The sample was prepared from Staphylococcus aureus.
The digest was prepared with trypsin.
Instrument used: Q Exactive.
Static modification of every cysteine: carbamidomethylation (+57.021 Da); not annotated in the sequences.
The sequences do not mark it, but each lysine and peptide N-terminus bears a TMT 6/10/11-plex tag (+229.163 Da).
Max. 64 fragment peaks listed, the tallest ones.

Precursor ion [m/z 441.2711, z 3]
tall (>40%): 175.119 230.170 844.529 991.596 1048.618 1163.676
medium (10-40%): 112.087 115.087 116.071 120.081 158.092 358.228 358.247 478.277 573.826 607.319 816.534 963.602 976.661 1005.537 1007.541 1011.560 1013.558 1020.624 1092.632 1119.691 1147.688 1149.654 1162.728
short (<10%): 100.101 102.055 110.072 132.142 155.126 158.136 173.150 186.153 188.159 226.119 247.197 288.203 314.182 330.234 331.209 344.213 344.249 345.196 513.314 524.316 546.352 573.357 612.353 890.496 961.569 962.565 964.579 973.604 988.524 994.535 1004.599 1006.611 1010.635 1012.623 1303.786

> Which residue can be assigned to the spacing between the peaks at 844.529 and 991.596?
The gap equals 147.067 and corresponds to phenylalanine (F), which has a residue mass of 147.068.

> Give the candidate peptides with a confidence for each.
QKEFGVR
Assignment confidence: near certain
Also possible: n/a

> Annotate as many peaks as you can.
| m/z | ion |
|---|---|
| 102.055 | Imm-E |
| 112.087 | Imm-R-NH3 |
| 120.081 | Imm-F |
| 158.092 | y1-NH3 |
| 175.119 | y1 |
| 230.170 | whole tag |
| 314.182 | y3-NH3 |
| 330.234 | a1 |
| 331.209 | y3 |
| 358.228 | b1 |
| 358.247 | b2^2+ |
| 478.277 | y4 |
| 607.319 | y5 |
| 816.534 | a3 |
| 844.529 | b3 |
| 963.602 | a4 |
| 964.579 | y6 |
| 991.596 | b4 |
| 1020.624 | a5 |
| 1048.618 | b5 |
| 1119.691 | a6 |
| 1147.688 | b6 |

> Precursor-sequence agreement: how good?
Calculated m/z 441.2713 implies an error of -0.4 ppm.